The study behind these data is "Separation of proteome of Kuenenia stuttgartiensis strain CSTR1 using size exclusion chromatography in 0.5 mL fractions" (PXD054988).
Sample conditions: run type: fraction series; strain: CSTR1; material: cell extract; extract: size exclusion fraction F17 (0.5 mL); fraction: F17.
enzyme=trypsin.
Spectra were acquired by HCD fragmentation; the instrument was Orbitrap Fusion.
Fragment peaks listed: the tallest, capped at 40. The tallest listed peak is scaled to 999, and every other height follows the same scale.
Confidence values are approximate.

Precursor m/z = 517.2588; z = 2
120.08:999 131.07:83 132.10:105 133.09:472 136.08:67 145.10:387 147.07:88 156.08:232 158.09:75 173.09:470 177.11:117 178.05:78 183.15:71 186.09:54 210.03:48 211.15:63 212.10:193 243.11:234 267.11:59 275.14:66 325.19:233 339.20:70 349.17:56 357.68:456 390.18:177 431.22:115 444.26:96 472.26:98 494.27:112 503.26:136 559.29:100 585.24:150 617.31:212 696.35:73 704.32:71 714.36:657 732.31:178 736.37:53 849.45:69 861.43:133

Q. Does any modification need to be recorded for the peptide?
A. Nope.

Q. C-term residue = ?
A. H = histidine.

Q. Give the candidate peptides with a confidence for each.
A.
- TAFPNLFSH (confidence 99%)

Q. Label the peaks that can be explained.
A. 120.08 imm F, 714.36 y6, 173.09 b2, 357.68 y6^2+, 145.10 a2, 243.11 y2, 325.19 int. PNL, 156.08 y1, 617.31 y5, 212.10 int. PN, 390.18 y3, 503.26 y4, 861.43 y7, 431.22 y7^2+, 559.29 int. PNLFS, 472.26 int. FPNL, 696.35 y6-H2O, 349.17 y6-NH3^2+

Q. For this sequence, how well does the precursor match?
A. Using the theoretical m/z of 517.2587, one obtains an error of +0.2 ppm.